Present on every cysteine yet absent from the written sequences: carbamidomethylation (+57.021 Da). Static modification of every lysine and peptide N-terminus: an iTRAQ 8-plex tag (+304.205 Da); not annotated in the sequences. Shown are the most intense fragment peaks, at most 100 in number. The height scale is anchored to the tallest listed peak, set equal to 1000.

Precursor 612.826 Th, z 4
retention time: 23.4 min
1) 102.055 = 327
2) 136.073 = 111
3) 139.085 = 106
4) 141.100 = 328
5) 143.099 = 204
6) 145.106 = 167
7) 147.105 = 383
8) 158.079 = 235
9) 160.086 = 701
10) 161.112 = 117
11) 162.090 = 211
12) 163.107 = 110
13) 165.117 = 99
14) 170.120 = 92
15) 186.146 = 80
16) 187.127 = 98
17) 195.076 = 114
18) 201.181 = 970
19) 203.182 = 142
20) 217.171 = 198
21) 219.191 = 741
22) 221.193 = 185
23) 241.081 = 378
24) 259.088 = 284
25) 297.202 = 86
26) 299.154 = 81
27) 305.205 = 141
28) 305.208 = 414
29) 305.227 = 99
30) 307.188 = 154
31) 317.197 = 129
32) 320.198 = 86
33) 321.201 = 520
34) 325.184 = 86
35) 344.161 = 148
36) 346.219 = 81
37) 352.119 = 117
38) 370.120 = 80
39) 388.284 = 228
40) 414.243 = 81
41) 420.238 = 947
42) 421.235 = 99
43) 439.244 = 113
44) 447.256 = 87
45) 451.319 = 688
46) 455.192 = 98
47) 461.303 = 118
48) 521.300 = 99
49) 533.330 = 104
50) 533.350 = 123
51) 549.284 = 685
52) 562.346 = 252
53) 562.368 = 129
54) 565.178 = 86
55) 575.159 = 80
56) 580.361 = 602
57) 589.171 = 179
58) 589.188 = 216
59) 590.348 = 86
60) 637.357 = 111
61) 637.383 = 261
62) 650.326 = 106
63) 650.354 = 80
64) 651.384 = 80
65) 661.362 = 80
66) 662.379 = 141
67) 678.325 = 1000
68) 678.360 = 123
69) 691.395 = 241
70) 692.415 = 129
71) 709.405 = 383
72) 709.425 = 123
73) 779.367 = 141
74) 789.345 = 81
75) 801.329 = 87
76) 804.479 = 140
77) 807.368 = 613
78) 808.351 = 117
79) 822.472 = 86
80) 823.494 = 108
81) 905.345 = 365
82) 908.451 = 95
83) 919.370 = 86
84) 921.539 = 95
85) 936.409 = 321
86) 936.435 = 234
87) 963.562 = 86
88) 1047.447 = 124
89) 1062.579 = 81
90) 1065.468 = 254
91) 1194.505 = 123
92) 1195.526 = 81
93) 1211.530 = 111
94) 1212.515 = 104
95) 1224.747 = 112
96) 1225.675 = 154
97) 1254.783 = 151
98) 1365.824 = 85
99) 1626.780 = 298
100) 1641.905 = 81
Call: DEEEEEEKLEEK
Probability correct: 99%
Alternatives: none found
Formula: C83[13C]21H170N23[15N]3O40 | Monoisotopic mass: 2447.2683 Da | Explained intensity: 37% | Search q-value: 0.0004 | Protein: Calnexin (Canx, P35564) | Protein positions: 539-550 | Species: Mus musculus | Observed mass: 2447.275 Da | Residues the ladder does not order: none
Annotation: 678.33 = b3; 420.24 = b1; 451.32 = y1; 549.28 = b2; 807.37 = b4; 580.36 = y2; 709.41 = y3; 102.06 = immonium E; 936.41 = b5; 1626.78 = b8; 1065.47 = b6; 562.35 = y2-H2O; 691.40 = y3-H2O; 1254.78 = y5; 779.37 = a4; 804.48 = y4-H2O; 692.42 = y6 2+; 1047.45 = b6-H2O; 1194.51 = b7; 650.33 = a3; 822.47 = y4; 1365.82 = y6-H2O; 789.35 = b4-H2O; 1641.91 = y8

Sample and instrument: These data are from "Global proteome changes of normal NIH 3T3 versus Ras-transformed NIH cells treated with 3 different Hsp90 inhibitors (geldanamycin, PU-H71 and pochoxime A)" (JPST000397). The sample material stems from Mus musculus. Digestion: trypsin. Analysis was carried out on TripleTOF 5600.